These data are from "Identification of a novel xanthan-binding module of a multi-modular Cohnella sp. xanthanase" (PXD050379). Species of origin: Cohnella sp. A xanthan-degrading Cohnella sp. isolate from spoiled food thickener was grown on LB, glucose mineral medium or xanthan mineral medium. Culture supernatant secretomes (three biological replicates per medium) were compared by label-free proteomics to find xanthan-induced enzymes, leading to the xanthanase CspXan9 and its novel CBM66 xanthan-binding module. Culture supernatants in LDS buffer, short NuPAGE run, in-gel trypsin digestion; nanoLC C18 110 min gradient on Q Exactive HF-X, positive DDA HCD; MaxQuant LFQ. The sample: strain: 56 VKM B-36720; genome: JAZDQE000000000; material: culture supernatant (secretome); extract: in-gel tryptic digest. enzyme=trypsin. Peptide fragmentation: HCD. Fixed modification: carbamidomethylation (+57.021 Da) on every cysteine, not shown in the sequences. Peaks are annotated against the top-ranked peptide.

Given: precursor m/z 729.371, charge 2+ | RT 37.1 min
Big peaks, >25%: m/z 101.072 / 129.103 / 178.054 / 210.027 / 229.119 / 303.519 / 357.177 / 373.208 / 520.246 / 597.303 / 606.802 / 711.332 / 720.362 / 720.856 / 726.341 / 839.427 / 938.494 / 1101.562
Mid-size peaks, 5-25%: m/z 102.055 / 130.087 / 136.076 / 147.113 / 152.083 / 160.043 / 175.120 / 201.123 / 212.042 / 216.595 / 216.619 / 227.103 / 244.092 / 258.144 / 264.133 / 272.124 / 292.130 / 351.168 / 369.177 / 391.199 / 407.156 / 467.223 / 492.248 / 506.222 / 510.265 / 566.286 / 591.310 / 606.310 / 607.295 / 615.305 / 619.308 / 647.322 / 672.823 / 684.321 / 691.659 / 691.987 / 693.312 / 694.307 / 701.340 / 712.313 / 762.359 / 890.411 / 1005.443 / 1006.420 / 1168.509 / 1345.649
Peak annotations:
147.11  y(1) +K
373.21  y(3) +PE
510.27  y(4) +H
597.30  y(5) +S
726.34  y(6) +E
839.43  y(7) +L
938.49  y(8) +V
1101.56  y(9) +Y
672.82  y(11)++ +DQ
229.12  b(2) +LD
357.18  b(3) +Q
520.25  b(4) +Y
619.31  b(5) +V
129.10  y(1)-H2O
130.09  y(1)-NH3
258.14  y(2)-H2O
606.31  y(10)-H2O++
606.80  y(10)-NH3++
201.12  a(2)
492.25  a(4)
591.31  a(5)
720.36  p-H2O++
720.86  p-NH3++
227.10  internal-PE
244.09  internal-DQ
264.13  internal-QY-CO
292.13  internal-QY
391.20  internal-QYV
407.16  internal-DQY
467.22  internal-LESH
506.22  internal-DQYV
101.07  imm. Q
102.06  imm. E
136.08  imm. Y
Possible peptides:
#1 LDQYVLESHPEK, probability 99%
Mods: none; Calculated mass: 1456.7198 Da; Intensity explained: 68%; Cleavages seen: 10 of 11; Neutral mass: 1456.727 Da; Residues the ladder does not order: P10-E11